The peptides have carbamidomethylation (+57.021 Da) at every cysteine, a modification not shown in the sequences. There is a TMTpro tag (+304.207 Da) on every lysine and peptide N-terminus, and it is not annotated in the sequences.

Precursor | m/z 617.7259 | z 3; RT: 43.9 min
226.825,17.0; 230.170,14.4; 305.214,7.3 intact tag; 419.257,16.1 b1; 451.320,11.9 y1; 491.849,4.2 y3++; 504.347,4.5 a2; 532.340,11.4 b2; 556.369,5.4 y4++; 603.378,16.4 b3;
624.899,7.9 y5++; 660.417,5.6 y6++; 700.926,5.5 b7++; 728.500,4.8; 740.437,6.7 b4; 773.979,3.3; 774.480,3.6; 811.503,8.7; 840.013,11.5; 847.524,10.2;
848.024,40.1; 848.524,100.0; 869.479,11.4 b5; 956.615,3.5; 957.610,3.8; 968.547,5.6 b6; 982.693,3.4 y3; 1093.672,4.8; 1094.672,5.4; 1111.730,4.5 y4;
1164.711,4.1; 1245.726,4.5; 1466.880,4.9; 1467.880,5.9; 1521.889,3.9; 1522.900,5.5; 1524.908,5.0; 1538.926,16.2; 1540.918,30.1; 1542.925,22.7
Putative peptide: NIAHQ(+0.98)VKK
Est. probability: 99%
Modified residues: deamidation on Q5
Chemical formula: C65[13C]21H146N16[15N]6O21
Precursor mass error: -0.0 ppm
Residues the ladder does not order: none

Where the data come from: The proteins were cleaved with trypsin. Instrument used: Orbitrap Fusion Lumos.